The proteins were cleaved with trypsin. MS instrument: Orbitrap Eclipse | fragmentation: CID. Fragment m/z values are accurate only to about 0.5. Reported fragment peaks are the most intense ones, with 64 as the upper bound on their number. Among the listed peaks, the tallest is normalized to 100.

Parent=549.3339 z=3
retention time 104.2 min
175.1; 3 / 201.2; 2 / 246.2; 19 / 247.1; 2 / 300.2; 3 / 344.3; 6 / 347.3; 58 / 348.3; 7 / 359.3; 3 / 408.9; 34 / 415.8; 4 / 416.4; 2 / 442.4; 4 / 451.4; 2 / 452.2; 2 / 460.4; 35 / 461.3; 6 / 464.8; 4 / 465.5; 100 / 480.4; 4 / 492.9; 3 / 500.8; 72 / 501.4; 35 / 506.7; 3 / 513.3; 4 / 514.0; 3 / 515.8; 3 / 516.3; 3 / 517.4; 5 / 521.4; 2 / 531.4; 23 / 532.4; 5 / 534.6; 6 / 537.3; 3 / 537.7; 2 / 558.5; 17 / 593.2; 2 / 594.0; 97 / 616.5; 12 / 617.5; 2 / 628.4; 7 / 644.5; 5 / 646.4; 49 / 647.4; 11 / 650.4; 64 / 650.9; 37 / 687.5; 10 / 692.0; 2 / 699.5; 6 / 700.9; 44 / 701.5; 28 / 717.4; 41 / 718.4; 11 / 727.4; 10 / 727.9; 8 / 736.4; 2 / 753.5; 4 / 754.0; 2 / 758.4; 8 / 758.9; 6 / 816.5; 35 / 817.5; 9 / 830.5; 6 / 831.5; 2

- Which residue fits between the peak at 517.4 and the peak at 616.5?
  The distance between the peaks is 99.1, which fits the residue mass of valine (V), 99.1.

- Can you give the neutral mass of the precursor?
  The value is 1644.980 Da, the product of (m/z − 1.00728) and 3.

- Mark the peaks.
  175.1,y1
246.2,y2
347.3,y3
460.4,y4
531.4,y5
646.4,y6
717.4,y7
359.3,y7++
830.5,y8
415.8,y8++
480.4,y9++
515.8,y10++
517.4,b2
616.5,b3
687.5,b4
816.5,b5
465.5,b6++
500.8,b7++
558.5,b8++
594.0,b9++
650.4,b10++
700.9,b11++
442.4,y4-H2O
628.4,y6-H2O
727.4,b12-H2O++
461.3,y4 isotope
532.4,y5 isotope
617.5,b3 isotope
647.4,y6 isotope
718.4,y7 isotope
817.5,b5 isotope
831.5,y8 isotope

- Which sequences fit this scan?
  [+304.2071]-IVVAELADALTAR
Probability correct: 0.99
Other possibilities: -

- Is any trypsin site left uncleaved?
  Zero missed sites.

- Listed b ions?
  b2, b3, b4, b5, b6, b7, b8, b9, b10 and b11.